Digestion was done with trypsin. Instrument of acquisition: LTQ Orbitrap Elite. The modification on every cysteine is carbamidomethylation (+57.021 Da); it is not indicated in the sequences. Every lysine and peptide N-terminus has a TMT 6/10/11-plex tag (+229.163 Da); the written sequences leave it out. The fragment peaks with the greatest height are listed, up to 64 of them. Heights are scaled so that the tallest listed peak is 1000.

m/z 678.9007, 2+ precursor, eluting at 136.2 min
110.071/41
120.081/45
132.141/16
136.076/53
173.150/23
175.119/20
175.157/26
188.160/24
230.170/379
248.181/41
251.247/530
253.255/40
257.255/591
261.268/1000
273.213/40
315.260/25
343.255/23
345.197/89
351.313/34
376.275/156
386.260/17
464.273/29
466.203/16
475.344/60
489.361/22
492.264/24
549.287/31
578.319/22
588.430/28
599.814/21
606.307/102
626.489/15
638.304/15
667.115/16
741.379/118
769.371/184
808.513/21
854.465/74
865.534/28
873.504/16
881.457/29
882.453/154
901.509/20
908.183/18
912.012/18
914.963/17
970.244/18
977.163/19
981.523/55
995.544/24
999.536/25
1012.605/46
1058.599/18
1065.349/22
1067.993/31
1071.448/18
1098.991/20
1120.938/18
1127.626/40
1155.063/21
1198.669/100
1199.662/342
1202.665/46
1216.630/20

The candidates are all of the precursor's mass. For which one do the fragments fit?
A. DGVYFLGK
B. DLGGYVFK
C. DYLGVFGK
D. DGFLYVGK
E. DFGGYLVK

Option E. b and y ions matched: 4 for A, 4 for B, 4 for C, 6 for D and 13 for E.

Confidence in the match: very strong, 99%
Matched peaks: 376.275 is y1+, 475.344 is y2+, 588.430 is y3+, 808.513 is y5+, 865.534 is y6+, 1012.605 is y7+, 345.197 is b1+, 492.264 is b2+, 549.287 is b3+, 606.307 is b4+, 769.371 is b5+, 882.453 is b6+, 981.523 is b7+, 464.273 is a2+, 741.379 is a5+, 854.465 is a6+, 120.081 is Imm-F, 136.076 is Imm-Y, 230.170 is tag ion